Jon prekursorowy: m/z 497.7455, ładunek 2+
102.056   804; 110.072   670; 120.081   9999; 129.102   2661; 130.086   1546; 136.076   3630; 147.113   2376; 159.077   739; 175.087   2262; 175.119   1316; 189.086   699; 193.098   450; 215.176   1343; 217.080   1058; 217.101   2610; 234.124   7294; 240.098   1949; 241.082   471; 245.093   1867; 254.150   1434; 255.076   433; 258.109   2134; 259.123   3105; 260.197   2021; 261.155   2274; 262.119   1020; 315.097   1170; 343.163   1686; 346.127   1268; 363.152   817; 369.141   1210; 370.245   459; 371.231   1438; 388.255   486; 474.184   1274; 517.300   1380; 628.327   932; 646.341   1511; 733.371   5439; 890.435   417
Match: NFSEEQLK
P(correct): 0.99
Chemical formula: C43H67N11O16
Calculated monoisotopic mass: 993.4767 Da
Precursor error: -0.3 ppm
Intensity explained: 66%
Bonds covered: 6 of 7
Protein match: Transgelin (8036235, B7Q5L2)
Species: Ixodes scapularis
Observed mass: 993.476 Da
Assignments:
102.056   804 = Imm-E; 110.072   670 = ?; 120.081   9999 = Imm-F; 129.102   2661 = y1-H2O+; 130.086   1546 = y1-NH3+; 136.076   3630 = ?; 147.113   2376 = y1+; 159.077   739 = ?; 175.087   2262 = ?; 175.119   1316 = ?; 189.086   699 = internal SE-CO; 193.098   450 = ?; 215.176   1343 = ?; 217.080   1058 = internal SE; 217.101   2610 = ?; 234.124   7294 = a2+; 240.098   1949 = internal EQ-H2O; 241.082   471 = ?; 245.093   1867 = b2-NH3+; 254.150   1434 = ?; 255.076   433 = ?; 258.109   2134 = internal EQ; 259.123   3105 = ?; 260.197   2021 = y2+; 261.155   2274 = ?; 262.119   1020 = b2+; 315.097   1170 = ?; 343.163   1686 = ?; 346.127   1268 = internal SEE; 363.152   817 = ?; 369.141   1210 = ?; 370.245   459 = y3-H2O+; 371.231   1438 = y3-NH3+; 388.255   486 = y3+; 474.184   1274 = internal SEEQ; 517.300   1380 = y4+; 628.327   932 = y5-H2O+; 646.341   1511 = y5+; 733.371   5439 = y6+; 890.435   417 = ?

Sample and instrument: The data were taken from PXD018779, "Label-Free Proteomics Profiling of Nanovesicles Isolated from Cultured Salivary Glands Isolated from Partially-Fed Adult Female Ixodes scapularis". Taxon: Ixodes scapularis. Conditions of this sample: material: salivary gland extracellular vesicles; time: partially fed adult female, 24 hours ex vivo culture; medium: L15C300 vesicle-free medium; extract: sucrose gradient vesicle fraction. Enzymatic digestion was performed using trypsin. The mass spectrometer used for acquisition was Q Exactive HF.